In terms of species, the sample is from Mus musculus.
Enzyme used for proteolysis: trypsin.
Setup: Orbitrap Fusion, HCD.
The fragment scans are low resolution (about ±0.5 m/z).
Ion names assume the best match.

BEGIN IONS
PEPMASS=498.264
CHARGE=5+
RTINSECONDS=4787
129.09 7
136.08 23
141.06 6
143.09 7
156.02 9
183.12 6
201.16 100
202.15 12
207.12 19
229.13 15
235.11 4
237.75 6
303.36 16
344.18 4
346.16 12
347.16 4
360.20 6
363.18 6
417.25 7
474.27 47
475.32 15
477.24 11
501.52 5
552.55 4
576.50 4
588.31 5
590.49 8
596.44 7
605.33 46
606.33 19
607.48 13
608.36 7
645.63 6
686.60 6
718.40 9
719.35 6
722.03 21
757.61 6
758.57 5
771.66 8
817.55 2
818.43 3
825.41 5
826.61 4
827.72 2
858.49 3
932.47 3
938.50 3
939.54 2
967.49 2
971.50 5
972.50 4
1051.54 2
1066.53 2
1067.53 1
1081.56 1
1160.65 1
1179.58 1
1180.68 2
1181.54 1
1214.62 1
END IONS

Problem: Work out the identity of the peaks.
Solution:
ion	m/z
y3 +GRK	360.20
y4 +G	417.25
y5 +G	474.27
y5^2	237.75
y6 +M	605.33
y7 +I	718.40
y8 +V	817.55
y9 +D	932.47
y11 +DI	1160.65
b2 +DI	229.13
b8	972.50
b12^2	722.03
y1-H2O	129.09
y6-NH3	588.31
a2	201.16
y2 or y6^2	303.36
Imm-Y	136.08
y5+i	475.32
y6+i	606.33

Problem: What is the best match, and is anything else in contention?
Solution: DIAYQLMHNIKDIDVIMGGGRK (prob. 99%)

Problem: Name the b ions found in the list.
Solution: b2, b8 and b12.

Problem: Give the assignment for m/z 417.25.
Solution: The peak at m/z 417.25 is y4: the last 4 residues (GGRK), charge 1+.

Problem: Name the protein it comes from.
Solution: Alkaline phosphatase, tissue-nonspecific isozyme (Alpl, P09242), residues 203 to 224; it is shared, with other genes numbering 1.